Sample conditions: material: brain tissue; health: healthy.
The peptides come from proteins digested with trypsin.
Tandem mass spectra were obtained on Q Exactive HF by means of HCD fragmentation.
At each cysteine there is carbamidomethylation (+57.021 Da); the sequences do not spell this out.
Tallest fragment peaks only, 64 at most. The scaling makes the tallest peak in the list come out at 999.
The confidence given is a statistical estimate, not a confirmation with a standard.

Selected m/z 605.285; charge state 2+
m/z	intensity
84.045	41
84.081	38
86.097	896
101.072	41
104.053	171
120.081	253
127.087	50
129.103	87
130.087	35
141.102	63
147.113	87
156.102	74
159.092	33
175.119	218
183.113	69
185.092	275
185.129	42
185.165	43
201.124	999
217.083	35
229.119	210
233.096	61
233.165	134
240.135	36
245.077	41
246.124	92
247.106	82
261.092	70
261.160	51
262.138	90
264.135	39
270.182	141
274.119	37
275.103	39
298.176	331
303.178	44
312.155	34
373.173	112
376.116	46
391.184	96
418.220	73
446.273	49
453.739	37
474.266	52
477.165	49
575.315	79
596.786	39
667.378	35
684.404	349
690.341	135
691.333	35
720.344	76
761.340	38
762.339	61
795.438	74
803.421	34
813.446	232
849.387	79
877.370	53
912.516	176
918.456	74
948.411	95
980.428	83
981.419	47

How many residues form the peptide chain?
Peptide length = 10 residues.

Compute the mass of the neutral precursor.
Multiplying (m/z − 1.00728) by 2 gives a neutral mass of 1208.555 Da.

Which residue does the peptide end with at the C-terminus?
R (arginine).

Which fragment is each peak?
84.045 imm(E-H2O)
86.097 imm(L/I)
101.072 a1
175.119 y1
264.135 a2
274.119 b2-H2O
275.103 b2-NH3
446.273 y4
575.315 y5
596.786 precursor-NH3++
690.341 y6
803.421 y7
918.456 y8

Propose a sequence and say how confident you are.
QYDIDEAISR
P(correct): 99%
Looks chimeric with: DIMEDTIEDK [z=2] - y1 147.113, b2 229.119, y2 262.138, y3 391.184, y6 720.344, y7 849.387, y8 980.428